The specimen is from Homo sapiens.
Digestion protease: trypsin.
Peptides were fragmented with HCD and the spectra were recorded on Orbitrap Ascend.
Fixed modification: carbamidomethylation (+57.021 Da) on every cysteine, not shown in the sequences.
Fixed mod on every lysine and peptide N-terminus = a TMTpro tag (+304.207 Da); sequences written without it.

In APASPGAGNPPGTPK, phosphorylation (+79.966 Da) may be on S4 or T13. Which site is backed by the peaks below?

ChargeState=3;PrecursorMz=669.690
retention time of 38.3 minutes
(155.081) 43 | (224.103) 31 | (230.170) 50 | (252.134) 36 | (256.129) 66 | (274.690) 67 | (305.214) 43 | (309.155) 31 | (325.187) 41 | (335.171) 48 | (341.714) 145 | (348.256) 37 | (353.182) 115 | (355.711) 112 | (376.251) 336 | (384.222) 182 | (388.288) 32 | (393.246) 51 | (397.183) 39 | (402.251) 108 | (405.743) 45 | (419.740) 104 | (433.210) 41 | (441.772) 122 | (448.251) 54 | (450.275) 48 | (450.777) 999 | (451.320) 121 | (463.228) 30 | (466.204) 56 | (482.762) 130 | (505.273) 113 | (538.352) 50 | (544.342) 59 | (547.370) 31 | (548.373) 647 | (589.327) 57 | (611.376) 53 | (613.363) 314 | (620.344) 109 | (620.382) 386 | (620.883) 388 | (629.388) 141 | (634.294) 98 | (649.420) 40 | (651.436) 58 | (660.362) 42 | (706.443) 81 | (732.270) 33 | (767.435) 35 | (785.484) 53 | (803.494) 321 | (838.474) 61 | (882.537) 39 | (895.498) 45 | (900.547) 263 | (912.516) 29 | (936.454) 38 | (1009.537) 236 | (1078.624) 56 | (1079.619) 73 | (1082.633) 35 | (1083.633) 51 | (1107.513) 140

On the basis of y6²⁺ at 450.777, y5 at 803.494 and y6 at 900.547, the site that fits is S4, not T13. S4 bears the modification, and the peptide is APAS(ph)PGAGNPPGTPK.

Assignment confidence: near certain, 99%
Peak annotations: y6²⁺ 450.78, y2 548.37, b1 376.25, y5 803.49, b4-H3PO4 613.36, y6 900.55, b9-H3PO4 1009.54, b9 1107.51, y6-H2O²⁺ 441.77, y1 451.32, internal PPGT 353.18, y5²⁺ 402.25, y4 706.44, y2²⁺ 274.69, internal PGT 256.13, b7-H3PO4 838.47, b3 544.34, y5-H2O 785.48, y5-H2O²⁺ 393.25, b8-H3PO4 895.50, whole tag 305.21, internal PG 155.08, y3 649.42, internal PGAGN 397.18, y6-H2O 882.54, b7 936.45, a1 348.26, internal PPG 252.13, b6-H3PO4 767.44, internal NPP 309.16